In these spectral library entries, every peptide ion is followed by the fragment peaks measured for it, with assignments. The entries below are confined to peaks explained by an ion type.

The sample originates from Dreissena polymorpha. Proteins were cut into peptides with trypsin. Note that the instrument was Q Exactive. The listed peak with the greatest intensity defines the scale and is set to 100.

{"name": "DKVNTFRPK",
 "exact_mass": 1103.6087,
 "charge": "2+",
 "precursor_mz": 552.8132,
 "peaks": [[84.081,37.0,"imm. K-NH3"],[129.102,100.0,"y1-H2O"],[130.086,10.6,"y1-NH3"],[147.113,17.0,"y1"],[226.118,31.0,"b2-H2O"],[227.103,3.6,"b2-NH3"],[244.129,19.4,"b2"],[244.165,7.1,"y2"],[325.185,11.0,"b3-H2O"],[343.198,15.6,"b3"],[495.295,5.9,"y8^2"],[519.270,7.1,"int. NTFR"],[547.338,3.3,"y4"],[744.410,2.0,"y6-H2O"],[745.399,9.2,"y6-NH3"],[762.426,54.6,"y6"],[861.489,49.7,"y7"]]}
Confidence in the match: firm

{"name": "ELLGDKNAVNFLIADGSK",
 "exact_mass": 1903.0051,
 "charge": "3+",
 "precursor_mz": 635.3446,
 "peaks": [[147.113,21.9,"y1"],[171.112,10.3,"int. LG"],[186.087,8.7,"int. NA"],[215.139,99.2,"a2"],[225.122,10.5,"b2-H2O"],[234.122,21.4,"int. NF-CO"],[234.145,9.1,"y2"],[243.133,38.0,"b2"],[244.130,8.9,"int. DK"],[262.118,14.5,"int. NF"],[286.138,10.1,"int. LGD"],[291.166,70.2,"y3"],[338.206,9.0,"b3-H2O"],[375.202,22.8,"int. NFL"],[406.193,36.7,"y4"],[477.230,77.6,"y5"],[510.259,11.8,"b5-H2O"],[590.314,100.0,"y6"],[703.398,53.9,"y7"],[752.389,20.7,"b7-H2O"],[823.430,29.5,"b8-H2O"],[850.467,33.8,"y8"],[964.509,50.4,"y9"],[1036.533,9.8,"b10-H2O"],[1063.578,8.8,"y10"],[1248.648,8.8,"y12"]]}
Confidence in the match: firm

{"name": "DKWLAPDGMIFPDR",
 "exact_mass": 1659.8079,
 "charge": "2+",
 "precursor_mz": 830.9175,
 "peaks": [[120.081,23.3,"imm. F"],[158.092,2.5,"y1-NH3"],[159.092,15.9,"imm. W"],[175.119,41.3,"y1"],[185.128,3.4,"int. LA"],[213.087,3.5,"int. PD"],[226.118,22.3,"b2-H2O"],[244.129,20.4,"b2"],[272.175,8.0,"int. WL-CO"],[300.170,8.8,"int. WL"],[387.199,11.1,"y3"],[402.211,3.6,"a3"],[412.199,9.9,"b3-H2O"],[430.208,20.4,"b3"],[515.296,2.5,"a4"],[526.265,2.5,"b4-NH3"],[534.269,7.5,"y4"],[543.295,12.3,"b4"],[614.328,12.4,"b5"],[835.416,38.6,"y7"],[950.447,7.6,"y8"],[1047.494,100.0,"y9"],[1100.522,2.8,"y10-H2O"],[1118.532,53.7,"y10"],[1231.616,37.2,"y11"],[1417.688,15.6,"y12"]]}
Confidence in the match: good

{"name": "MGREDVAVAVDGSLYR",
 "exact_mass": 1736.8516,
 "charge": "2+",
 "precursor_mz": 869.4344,
 "peaks": [[136.076,22.0,"imm. Y"],[175.120,57.7,"y1"],[345.171,8.4,"b3"],[589.241,45.2,"b5"],[595.322,100.0,"y5"],[858.416,27.7,"b8"],[860.427,28.3,"p-H2O^2"],[880.462,14.4,"y8"],[929.450,9.7,"b9"],[979.529,11.0,"y9"],[1050.549,26.3,"y10"],[1143.553,82.6,"b11"],[1149.636,39.8,"y11"]]}
Confidence in the match: firm

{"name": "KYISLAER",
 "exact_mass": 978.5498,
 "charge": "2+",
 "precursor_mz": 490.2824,
 "peaks": [[84.045,10.0,"imm. E-H2O"],[84.081,99.7,"imm. K-NH3"],[86.097,100.0,"imm. L/I"],[101.107,7.4,"a1"],[102.055,10.7,"imm. E"],[136.076,39.2,"imm. Y"],[175.119,28.1,"y1"],[274.153,2.4,"b2-H2O"],[275.139,5.5,"b2-NH3"],[292.167,7.0,"b2"],[375.199,4.0,"y3"],[387.237,4.2,"b3-H2O"],[481.766,4.0,"p-NH3^2"],[488.283,4.7,"y4"],[575.316,29.1,"y5"],[659.370,5.3,"b6-NH3"],[688.398,48.5,"y6"],[851.461,37.3,"y7"]]}
Confidence in the match: firm